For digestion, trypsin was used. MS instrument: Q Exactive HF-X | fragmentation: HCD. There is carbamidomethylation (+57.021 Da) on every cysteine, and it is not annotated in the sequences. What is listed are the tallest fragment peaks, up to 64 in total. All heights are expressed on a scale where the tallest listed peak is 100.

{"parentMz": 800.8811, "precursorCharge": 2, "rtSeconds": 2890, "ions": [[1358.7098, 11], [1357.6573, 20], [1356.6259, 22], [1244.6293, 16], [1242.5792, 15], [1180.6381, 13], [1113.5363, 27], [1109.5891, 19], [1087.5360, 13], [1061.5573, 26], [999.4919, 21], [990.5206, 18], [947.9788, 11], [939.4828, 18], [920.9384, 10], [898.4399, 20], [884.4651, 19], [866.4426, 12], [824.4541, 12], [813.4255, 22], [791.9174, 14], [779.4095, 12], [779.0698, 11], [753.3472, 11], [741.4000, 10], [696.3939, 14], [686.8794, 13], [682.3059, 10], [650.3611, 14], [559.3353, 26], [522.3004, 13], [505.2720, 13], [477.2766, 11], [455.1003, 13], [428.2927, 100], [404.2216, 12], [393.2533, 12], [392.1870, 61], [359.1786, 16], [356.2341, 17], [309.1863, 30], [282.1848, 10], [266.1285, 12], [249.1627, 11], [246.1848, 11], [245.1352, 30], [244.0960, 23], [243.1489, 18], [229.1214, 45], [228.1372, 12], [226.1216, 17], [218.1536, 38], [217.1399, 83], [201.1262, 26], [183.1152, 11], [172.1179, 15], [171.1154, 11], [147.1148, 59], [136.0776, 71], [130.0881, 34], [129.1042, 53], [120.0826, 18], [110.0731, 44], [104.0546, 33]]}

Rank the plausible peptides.
MLNENDAYQEFVK
Probability: 0.99

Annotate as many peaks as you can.
Imm-M 104.0546
Imm-F 120.0826
y1-H2O 129.1042
y1-NH3 130.0881
Imm-Y 136.0776
y1 147.1148
a2 217.1399
b2 245.1352
y2 246.1848
b3 359.1786
y3 393.2533
y4-NH3 505.2720
y4 522.3004
y5 650.3611
y6 813.4255
y7 884.4651
y8 999.4919
y9 1113.5363
y10 1242.5792
y11 1356.6259
Likely also present: IDYIVHQM[+15.9949]AMAGLDQHMPLAK (3+, m/z 800.07): y2 218.1536, b2 229.1214, b3 392.1870, y4 428.2927, y5 559.3353, y6 696.3939, b6 741.4000, y7 824.4541, y8 939.4828, b9 1087.5360, y10 1109.5891, y11 1180.6381